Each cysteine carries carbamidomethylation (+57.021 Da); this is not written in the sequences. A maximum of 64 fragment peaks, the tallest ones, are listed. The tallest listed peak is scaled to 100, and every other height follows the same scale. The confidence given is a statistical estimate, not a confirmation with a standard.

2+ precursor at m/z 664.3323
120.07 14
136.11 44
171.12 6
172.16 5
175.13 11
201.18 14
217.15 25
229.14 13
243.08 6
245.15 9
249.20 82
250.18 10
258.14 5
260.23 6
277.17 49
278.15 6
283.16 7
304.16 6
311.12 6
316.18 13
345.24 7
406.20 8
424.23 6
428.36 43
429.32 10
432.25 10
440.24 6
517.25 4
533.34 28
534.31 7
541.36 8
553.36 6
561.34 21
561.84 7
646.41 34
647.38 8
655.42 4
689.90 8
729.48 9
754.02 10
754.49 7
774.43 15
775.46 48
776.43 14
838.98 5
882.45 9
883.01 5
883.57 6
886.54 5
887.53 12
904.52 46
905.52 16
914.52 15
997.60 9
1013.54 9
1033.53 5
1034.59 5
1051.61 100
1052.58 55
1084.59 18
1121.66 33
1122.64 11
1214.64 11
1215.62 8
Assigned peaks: 120.07 (imm F) | 136.11 (imm Y) | 175.13 (y1) | 249.20 (a2) | 260.23 (b2-NH3) | 277.17 (b2) | 304.16 (y2) | 406.20 (b3-H2O) | 424.23 (b3) | 432.25 (y3) | 533.34 (y4) | 534.31 (y4 13C) | 553.36 (b4) | 646.41 (y5) | 647.38 (y5 13C) | 655.42 (p-H2O^2+) | 775.46 (y6) | 776.43 (y6 13C) | 886.54 (y7-H2O) | 887.53 (y7-NH3) | 904.52 (y7) | 905.52 (y7 13C) | 1033.53 (y8-H2O) | 1051.61 (y8) | 1052.58 (y8 13C) | 1214.64 (y9) | 1215.62 (y9 13C)
Best match: LYFEELTQER (confident)
Modifications: none | Monoisotopic mass: 1326.6456 Da | Precursor error: +3.4 ppm | Intensity explained: 61% | Backbone bonds with an ion: 9 of 9 | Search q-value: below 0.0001 | Source protein: Carbamoyl phosphate synthase arginine-specific large chain (Nmar_1085, A9A4K3) | Position in protein: 613-622 | Taxon: Nitrosopumilus maritimus

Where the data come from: The origin of the sample is Nitrosopumilus maritimus SCM1. Protease used: trypsin. Analysis was carried out on Orbitrap Fusion. The fragment scans are low resolution (about ±0.5 m/z).